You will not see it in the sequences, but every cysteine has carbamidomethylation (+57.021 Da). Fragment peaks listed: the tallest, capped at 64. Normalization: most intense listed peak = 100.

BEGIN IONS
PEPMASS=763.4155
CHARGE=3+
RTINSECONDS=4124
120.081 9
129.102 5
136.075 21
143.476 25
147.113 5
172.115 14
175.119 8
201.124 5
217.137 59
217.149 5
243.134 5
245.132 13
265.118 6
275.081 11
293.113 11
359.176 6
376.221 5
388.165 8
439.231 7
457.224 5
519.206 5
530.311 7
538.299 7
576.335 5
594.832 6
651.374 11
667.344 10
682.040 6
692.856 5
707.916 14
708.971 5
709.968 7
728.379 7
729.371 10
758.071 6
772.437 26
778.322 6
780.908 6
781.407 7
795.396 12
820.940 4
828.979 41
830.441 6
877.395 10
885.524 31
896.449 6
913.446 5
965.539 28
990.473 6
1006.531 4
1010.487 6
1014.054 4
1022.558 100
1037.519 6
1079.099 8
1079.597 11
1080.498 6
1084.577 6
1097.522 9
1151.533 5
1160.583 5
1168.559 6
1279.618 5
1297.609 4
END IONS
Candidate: MINCLLELLELRVDTVAGTK
Probability correct: 0.99
Mods: only the fixed ones
Chemical formula: C99H174N26O31S2
Monoisotopic mass: 2287.2280 Da
Error: -1.4 ppm
Explained intensity: 59%
Backbone bonds with an ion: 13 of 19
Taxon: Caenorhabditis elegans
Observed mass: 2287.225 Da
Order not fixed by the main ion series: L11-D14, T15-V16, A17-T19
Fragment annotation:
1022.558 → y18(2+)
217.137 → a2
828.979 → y15(2+)
885.524 → y16(2+)
965.539 → y17(2+)
772.437 → y14(2+)
707.916 → y13(2+)
245.132 → b2
1079.597 → y19(2+)+i
651.374 → y12(2+)
275.081 → NC internal
1079.099 → y19(2+)
388.165 → INC internal
530.311 → y10(2+)
359.176 → b3
682.040 → y18(3+)
594.832 → y11(2+)
376.221 → y4
129.102 → y1-18
147.113 → y1
519.206 → b4
243.134 → LE internal
201.124 → TV internal
576.335 → y6
1014.054 → y18-17(2+)

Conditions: This sample is of Caenorhabditis elegans origin. Sample conditions: treatment: BS3 cross-linking; dose: 0.5 mM BS3; extract: in-gel trypsin digest of cross-linked bands. Peptides were generated by digestion with trypsin. Acquired on Orbitrap Ascend.